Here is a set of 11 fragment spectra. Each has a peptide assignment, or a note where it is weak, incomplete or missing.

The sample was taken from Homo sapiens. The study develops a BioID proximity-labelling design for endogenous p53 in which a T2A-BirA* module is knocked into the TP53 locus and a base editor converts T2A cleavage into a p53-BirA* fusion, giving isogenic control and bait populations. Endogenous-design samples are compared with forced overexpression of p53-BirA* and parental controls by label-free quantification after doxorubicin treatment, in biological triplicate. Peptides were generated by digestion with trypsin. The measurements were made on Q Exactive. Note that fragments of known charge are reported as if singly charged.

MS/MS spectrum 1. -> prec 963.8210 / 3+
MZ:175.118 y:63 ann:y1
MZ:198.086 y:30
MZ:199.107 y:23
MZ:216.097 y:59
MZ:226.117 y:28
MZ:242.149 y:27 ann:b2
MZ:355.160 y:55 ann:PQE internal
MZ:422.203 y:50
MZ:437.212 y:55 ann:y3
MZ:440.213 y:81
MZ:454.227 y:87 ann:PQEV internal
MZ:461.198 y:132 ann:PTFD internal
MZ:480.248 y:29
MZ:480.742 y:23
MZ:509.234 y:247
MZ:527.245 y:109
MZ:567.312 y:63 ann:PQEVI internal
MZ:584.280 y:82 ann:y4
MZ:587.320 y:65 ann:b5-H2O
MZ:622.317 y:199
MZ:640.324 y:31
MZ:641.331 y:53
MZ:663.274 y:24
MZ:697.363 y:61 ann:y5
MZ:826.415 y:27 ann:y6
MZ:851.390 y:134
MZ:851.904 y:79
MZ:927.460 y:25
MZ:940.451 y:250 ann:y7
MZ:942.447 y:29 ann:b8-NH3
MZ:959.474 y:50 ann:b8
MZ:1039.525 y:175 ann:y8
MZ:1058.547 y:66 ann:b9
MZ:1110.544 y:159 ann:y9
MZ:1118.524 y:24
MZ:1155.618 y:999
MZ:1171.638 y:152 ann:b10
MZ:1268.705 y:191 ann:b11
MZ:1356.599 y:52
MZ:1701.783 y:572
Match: QLISYPQEVIPTFDM(+15.99)AVNEIFFDR with an M+1 precursor, 0.90

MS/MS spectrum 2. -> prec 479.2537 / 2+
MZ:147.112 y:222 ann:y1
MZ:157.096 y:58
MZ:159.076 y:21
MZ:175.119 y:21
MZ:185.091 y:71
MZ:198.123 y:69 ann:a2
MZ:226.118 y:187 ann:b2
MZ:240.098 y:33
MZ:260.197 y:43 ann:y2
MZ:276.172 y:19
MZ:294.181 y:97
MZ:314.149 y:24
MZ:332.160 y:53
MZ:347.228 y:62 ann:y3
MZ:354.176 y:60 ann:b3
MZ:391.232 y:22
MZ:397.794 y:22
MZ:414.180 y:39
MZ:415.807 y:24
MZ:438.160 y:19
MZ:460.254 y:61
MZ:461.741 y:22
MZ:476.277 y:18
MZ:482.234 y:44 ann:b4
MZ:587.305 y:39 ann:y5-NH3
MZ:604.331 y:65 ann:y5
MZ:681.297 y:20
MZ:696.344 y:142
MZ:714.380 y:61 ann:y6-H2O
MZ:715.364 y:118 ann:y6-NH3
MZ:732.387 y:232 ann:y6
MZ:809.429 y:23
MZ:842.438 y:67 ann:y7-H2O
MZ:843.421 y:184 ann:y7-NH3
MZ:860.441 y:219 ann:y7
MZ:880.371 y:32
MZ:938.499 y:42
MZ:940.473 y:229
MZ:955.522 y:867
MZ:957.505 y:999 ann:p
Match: PQQQESLK, 0.99

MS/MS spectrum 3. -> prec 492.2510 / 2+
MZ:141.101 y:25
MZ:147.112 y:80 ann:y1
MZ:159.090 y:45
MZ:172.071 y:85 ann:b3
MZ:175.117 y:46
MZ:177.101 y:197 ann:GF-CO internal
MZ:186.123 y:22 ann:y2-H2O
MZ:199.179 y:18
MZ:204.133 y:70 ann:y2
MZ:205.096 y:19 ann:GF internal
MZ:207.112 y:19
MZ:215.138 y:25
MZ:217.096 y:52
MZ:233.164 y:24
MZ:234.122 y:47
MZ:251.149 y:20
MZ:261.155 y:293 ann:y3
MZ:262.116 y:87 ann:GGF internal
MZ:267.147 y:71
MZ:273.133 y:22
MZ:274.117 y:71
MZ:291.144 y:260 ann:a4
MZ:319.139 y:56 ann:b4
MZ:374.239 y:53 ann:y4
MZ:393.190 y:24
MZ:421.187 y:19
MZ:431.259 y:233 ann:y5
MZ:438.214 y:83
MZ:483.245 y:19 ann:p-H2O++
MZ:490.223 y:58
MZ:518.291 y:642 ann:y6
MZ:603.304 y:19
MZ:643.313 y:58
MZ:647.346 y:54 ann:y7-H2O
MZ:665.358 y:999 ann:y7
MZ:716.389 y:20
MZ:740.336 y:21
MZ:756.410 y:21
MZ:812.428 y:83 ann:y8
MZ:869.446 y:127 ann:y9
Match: GGGFFSGLGGK, 0.99

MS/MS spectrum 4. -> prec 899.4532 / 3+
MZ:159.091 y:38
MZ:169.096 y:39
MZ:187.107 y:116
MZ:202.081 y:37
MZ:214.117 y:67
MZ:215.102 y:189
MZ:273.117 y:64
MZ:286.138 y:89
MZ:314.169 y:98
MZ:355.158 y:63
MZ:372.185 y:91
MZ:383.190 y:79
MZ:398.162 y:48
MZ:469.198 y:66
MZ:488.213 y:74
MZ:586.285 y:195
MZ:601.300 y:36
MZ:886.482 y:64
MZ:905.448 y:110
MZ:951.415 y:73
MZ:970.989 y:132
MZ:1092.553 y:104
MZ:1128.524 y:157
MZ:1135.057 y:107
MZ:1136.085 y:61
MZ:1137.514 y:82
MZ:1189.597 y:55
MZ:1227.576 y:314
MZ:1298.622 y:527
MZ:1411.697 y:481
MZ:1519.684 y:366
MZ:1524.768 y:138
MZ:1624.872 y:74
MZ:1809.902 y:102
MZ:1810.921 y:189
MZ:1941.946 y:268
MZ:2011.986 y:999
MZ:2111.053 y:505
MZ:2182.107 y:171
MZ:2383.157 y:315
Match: no confident match

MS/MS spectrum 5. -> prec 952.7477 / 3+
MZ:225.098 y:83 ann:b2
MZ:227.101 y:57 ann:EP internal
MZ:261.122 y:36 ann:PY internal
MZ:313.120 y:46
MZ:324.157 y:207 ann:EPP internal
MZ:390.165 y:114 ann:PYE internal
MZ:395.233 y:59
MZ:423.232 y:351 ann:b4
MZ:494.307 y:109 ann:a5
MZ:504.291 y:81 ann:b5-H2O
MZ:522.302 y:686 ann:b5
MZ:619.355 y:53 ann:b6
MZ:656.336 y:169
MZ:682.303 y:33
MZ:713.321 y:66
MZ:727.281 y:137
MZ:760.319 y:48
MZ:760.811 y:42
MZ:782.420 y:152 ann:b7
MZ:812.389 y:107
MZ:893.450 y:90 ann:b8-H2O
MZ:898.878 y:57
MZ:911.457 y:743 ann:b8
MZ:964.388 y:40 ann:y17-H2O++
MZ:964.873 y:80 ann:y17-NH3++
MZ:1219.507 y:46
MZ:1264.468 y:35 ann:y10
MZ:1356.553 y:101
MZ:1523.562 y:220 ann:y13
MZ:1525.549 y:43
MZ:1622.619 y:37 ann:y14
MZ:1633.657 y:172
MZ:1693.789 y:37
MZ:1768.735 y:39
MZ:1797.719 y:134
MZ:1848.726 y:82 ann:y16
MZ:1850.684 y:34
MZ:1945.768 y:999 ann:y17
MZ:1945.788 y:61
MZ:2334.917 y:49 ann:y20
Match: HSVVVPYEPPEVGSDCTTIHYNYM(+15.99)C, 0.90

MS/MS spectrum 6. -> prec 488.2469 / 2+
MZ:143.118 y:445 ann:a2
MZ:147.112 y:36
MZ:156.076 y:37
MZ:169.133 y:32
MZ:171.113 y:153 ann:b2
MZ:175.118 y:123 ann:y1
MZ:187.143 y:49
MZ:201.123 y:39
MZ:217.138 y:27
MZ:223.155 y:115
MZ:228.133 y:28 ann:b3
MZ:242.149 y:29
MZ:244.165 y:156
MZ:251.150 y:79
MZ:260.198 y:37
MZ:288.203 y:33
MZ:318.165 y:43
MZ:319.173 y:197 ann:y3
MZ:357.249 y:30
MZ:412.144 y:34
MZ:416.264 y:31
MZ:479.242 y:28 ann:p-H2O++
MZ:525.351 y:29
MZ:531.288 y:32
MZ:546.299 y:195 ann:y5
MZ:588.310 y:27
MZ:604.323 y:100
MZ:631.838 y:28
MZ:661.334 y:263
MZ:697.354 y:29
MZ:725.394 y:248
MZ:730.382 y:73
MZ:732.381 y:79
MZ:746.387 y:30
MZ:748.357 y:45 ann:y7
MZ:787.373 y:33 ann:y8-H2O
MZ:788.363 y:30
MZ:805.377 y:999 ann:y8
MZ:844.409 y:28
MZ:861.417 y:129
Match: GLGSDNIGSR, 0.99

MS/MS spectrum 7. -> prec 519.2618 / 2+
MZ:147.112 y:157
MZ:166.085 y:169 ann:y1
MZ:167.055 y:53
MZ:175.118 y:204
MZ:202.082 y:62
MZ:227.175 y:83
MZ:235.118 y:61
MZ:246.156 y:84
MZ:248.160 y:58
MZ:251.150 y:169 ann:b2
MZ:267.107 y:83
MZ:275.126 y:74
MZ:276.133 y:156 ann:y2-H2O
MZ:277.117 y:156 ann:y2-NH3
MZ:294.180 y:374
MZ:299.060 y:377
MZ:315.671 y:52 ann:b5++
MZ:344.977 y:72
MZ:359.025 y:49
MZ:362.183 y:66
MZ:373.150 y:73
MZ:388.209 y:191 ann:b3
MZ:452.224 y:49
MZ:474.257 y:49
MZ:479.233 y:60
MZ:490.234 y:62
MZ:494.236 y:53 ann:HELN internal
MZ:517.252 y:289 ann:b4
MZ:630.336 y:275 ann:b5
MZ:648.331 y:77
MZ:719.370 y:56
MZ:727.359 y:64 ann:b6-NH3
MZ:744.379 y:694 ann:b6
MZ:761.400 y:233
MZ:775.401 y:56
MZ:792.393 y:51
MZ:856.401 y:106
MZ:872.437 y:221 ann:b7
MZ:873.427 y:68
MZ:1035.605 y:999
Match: IHHELNQF, 0.99

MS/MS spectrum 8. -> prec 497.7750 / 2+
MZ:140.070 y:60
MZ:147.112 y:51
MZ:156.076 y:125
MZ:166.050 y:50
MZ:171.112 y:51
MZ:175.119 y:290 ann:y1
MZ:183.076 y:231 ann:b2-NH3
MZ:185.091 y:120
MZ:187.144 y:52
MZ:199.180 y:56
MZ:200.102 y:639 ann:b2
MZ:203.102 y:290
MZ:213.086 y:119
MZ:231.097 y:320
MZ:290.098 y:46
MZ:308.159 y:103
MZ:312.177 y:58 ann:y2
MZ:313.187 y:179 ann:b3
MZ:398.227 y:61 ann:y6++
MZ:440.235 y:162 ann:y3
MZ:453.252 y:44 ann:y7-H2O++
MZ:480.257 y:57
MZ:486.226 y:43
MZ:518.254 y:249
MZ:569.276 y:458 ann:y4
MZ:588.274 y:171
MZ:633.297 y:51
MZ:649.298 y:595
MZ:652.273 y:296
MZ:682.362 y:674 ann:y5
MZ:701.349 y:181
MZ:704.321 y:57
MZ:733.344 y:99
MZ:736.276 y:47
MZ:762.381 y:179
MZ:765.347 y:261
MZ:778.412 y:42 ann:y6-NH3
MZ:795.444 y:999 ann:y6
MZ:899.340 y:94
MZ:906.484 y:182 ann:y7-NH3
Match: AQLLEQHR, 0.99

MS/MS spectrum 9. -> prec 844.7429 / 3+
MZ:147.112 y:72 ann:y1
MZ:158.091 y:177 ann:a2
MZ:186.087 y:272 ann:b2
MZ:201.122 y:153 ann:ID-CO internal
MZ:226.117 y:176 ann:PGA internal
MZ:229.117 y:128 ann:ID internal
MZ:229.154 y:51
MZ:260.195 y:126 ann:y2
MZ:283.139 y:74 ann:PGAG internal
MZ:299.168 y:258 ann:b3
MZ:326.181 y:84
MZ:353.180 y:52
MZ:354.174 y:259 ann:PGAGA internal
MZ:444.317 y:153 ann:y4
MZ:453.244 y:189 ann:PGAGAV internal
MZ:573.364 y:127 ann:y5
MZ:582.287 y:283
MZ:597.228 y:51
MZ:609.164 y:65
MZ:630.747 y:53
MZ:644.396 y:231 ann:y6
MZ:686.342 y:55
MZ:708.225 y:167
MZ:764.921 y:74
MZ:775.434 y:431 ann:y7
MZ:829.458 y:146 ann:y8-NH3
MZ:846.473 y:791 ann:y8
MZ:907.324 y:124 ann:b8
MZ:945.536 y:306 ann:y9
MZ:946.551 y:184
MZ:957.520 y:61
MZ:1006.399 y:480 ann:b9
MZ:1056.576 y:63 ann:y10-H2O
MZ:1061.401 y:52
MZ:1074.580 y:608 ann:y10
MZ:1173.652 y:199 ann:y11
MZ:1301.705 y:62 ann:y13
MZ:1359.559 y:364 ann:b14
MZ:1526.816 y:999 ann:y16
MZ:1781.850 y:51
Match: NAIDDGC(+119.00)VVPGAGAVEVAMAEALIK, 0.85; or none of these, 0.15

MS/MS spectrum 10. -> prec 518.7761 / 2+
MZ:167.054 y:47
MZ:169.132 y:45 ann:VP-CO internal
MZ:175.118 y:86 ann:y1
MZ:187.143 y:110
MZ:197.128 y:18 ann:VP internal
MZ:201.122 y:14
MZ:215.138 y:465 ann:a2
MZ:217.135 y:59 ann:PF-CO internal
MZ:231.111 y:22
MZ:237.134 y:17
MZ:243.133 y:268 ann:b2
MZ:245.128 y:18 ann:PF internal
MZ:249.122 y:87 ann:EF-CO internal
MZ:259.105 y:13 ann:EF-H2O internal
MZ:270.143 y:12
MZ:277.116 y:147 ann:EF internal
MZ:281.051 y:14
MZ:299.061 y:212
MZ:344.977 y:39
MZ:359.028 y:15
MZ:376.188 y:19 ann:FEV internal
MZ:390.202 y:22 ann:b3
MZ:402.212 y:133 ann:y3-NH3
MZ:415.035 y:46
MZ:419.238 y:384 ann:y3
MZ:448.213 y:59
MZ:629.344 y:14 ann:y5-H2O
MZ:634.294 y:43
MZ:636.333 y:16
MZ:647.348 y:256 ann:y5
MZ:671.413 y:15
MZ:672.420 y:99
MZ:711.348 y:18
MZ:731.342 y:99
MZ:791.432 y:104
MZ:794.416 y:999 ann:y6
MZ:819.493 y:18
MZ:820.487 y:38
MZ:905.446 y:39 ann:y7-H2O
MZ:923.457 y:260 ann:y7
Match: LEFEVPFR, 0.99

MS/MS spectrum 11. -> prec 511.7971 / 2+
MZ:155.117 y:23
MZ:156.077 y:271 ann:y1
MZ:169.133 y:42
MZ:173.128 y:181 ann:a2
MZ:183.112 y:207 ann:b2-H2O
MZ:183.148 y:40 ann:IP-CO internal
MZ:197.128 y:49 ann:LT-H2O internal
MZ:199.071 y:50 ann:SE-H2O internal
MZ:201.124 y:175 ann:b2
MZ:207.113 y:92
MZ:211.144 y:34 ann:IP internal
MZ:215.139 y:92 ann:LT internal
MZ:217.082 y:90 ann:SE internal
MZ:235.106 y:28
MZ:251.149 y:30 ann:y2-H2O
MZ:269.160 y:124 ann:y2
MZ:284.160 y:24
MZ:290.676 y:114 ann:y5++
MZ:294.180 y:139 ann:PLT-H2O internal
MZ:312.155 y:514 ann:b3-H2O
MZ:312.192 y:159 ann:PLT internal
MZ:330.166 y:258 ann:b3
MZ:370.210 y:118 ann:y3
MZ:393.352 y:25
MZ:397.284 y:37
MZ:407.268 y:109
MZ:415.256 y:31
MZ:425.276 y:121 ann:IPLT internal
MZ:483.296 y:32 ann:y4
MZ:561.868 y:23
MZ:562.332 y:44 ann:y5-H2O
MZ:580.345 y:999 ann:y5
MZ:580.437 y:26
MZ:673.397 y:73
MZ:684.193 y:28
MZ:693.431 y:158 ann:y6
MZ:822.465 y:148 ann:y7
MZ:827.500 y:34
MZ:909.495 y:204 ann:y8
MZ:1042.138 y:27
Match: LSEIPLTLH, 0.99